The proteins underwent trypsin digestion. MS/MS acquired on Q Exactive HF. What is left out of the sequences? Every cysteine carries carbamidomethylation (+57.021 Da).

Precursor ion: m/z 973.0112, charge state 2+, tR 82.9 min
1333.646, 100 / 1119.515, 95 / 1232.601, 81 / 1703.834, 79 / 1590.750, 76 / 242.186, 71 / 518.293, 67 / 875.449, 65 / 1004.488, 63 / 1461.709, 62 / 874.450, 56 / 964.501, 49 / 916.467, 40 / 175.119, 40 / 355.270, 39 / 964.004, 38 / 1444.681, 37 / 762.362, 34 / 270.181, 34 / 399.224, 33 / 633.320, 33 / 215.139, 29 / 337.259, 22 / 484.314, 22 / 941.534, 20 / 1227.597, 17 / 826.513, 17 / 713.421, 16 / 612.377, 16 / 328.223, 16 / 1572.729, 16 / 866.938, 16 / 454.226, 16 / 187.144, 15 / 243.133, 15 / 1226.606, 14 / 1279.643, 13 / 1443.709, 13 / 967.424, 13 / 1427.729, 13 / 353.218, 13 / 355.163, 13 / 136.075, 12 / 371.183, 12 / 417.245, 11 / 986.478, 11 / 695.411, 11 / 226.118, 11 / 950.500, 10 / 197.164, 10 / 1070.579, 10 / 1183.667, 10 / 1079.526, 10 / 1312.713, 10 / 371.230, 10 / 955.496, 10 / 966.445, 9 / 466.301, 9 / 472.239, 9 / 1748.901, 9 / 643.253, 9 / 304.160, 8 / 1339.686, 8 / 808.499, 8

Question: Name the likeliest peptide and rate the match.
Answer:
1) LKLEQTLDELEDTLER: confident

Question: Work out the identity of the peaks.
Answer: 1333.65: y11; 1119.52: y9; 1232.60: y10; 1703.83: y14; 1590.75: y13; 242.19: b2; 518.29: y4; 875.45: y7; 1004.49: y8; 1461.71: y12; 964.50: parent-NH3++; 916.47: y15++; 175.12: y1; 355.27: b3; 964.00: parent-H2O++; 1444.68: y12-NH3; 762.36: y6; 633.32: y5; 215.14: int. TL; 337.26: b3-H2O; 484.31: b4; 941.53: b8; 826.51: b7; 713.42: b6; 612.38: b5; 1572.73: y13-H2O; 187.14: int. TL-CO; 243.13: int. LE; 1443.71: y12-H2O; 1427.73: b12; 353.22: int. KLE-H2O; 417.25: y3; 986.48: y8-H2O; 695.41: b6-H2O; 1070.58: b9; 1183.67: b10; 1312.71: b11; 371.23: int. KLE; 466.30: b4-H2O; 472.24: int. LEQT; 304.16: y2; 808.50: b7-H2O